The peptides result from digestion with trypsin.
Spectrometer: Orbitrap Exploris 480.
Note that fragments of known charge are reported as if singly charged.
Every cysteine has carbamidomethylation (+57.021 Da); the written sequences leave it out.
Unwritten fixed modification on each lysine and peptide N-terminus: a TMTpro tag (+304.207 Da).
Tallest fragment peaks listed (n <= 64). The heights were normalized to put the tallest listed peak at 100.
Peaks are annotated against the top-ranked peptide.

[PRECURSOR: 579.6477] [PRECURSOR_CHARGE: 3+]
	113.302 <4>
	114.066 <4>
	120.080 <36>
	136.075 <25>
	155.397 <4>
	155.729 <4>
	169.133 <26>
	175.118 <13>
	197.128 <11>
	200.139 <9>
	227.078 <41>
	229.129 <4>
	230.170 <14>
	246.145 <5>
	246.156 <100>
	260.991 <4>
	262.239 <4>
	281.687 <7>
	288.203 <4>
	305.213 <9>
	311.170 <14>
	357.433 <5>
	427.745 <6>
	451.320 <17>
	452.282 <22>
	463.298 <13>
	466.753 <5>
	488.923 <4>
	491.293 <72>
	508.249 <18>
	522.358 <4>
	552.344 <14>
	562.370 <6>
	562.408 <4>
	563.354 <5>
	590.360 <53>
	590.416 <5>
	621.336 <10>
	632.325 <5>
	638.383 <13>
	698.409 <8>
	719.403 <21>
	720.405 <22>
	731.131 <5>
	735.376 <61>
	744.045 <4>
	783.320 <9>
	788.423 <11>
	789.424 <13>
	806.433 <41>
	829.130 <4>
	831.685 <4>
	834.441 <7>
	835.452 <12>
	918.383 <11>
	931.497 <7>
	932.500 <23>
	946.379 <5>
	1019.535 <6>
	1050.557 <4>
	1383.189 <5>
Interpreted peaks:
175.12	y1
246.16	y2
508.25	y4
621.34	y5
311.17	y5++
735.38	y6
834.44	y7
931.50	y8
491.29	b1
590.36	b2
719.40	b3
806.43	b4
229.13	y2-NH3
788.42	b4-H2O
463.30	a1
562.37	a2
169.13	internal PV-CO
197.13	internal PV
120.08	imm F
305.21	whole tag
Peptide: WVESPVNLFDAR (high)
Modified residues: only the fixed ones | Calculated mass: 1735.9218 Da | Error: -0.3 ppm | Intensity explained: 59% | Bond coverage: 10 of 11 | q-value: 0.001 | Observed mass: 1735.921 Da | Stretches of unproven order: F9-D10